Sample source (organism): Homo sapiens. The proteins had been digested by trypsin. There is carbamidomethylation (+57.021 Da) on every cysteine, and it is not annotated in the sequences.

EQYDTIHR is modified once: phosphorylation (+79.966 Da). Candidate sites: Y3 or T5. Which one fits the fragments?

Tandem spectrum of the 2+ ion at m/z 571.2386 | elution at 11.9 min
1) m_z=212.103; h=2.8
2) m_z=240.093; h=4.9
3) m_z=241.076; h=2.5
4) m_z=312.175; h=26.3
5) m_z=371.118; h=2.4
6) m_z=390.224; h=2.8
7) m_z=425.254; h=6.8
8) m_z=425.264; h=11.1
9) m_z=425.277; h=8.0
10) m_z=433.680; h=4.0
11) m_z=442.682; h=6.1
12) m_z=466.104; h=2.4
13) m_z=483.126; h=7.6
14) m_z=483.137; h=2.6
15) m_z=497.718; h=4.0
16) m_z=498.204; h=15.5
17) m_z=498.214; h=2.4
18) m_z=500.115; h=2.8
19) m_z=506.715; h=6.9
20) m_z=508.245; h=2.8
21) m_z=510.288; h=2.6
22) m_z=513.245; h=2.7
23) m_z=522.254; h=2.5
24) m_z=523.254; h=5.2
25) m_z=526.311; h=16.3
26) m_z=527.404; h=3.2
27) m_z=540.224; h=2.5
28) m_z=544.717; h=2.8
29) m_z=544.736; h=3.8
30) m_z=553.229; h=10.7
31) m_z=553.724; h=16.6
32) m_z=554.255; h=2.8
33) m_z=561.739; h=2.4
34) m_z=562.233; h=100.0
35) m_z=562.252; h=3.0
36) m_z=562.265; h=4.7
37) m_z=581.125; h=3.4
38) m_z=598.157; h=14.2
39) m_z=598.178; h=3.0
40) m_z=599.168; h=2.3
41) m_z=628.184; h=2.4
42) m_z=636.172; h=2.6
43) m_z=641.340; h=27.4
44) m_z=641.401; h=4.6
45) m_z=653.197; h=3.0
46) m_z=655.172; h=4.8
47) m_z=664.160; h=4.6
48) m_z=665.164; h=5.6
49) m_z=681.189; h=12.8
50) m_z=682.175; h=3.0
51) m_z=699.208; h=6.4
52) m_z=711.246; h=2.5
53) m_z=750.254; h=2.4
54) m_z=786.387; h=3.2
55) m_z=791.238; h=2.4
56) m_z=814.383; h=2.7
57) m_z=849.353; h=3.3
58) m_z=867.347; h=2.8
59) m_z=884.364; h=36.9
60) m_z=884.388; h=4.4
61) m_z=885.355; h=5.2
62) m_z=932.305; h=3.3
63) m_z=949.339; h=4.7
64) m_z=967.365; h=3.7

The modification sits at Y3, so the peptide is EQY(+79.97)DTIHR. Ion evidence (y4 at 526.311 and y5 at 641.340) fits Y3, not T5.

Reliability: near certain
Peaks accounted for:
b2-H2O: 240.093
y2: 312.175
y3: 425.264
y6-H2O^2: 433.680
y6^2: 442.682
b3-H2O: 483.126
y7-H2O^2: 497.718
y7-NH3^2: 498.204
y7^2: 506.715
parent-H3PO4^2: 522.254
y4: 526.311
parent-H2O^2: 562.233
b4-H2O: 598.157
y5: 641.340
b5-H2O: 699.208
y6-NH3: 867.347
y6: 884.364
b7-H2O: 949.339
b7: 967.365